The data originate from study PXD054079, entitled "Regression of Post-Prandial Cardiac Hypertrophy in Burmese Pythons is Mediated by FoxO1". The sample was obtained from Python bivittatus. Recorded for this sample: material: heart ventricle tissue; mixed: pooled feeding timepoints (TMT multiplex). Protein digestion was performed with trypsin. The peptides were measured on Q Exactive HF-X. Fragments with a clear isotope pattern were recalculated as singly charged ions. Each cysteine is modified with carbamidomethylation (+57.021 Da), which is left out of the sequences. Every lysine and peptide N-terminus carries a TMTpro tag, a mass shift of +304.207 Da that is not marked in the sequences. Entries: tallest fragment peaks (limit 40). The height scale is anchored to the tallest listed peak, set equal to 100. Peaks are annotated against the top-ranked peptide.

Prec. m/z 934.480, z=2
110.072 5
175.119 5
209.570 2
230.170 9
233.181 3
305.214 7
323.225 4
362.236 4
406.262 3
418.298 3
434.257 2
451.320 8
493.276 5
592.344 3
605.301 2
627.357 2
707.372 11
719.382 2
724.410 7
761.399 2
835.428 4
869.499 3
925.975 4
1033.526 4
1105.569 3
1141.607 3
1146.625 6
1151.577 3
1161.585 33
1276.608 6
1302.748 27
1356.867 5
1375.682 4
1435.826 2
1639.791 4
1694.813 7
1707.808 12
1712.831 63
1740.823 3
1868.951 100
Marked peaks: 175.119 is y1 | 605.301 is y7 | 1033.526 is y11 | 1161.585 is y13 | 1276.608 is y14 | 1375.682 is y15 | 362.236 is b1 | 493.276 is b2 | 592.344 is b3 | 707.372 is b4 | 835.428 is b6 | 305.214 is cleaved tag
Candidate: GMVN(deam)GAVSELSGGGATR (highly likely)
Cleavages seen: 7 of 16 | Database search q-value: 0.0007 | Neutral mass: 1866.945 Da